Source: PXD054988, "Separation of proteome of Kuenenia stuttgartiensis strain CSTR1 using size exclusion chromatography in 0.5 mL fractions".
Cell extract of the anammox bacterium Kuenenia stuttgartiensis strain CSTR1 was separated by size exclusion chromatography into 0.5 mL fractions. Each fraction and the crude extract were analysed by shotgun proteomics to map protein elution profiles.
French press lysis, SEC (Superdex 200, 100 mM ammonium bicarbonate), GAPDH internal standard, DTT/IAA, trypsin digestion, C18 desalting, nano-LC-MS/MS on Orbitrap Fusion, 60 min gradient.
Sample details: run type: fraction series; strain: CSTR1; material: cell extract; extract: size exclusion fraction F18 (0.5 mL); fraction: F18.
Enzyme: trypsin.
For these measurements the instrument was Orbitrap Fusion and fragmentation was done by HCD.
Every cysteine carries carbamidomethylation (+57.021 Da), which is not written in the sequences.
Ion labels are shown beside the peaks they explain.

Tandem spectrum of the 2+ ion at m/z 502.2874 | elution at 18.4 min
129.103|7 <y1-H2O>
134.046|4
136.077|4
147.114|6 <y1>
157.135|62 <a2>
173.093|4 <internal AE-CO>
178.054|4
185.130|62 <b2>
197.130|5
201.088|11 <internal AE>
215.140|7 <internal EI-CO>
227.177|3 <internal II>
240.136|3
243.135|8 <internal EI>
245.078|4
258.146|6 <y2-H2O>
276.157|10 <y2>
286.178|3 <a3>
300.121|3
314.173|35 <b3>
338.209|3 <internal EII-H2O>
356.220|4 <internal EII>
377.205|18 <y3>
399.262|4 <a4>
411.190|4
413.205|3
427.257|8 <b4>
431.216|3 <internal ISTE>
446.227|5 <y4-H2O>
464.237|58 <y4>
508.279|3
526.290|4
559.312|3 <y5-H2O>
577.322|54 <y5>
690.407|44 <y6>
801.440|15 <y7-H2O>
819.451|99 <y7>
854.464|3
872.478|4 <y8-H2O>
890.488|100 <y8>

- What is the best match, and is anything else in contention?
  IAEIISTEK
Chance of being right: 99%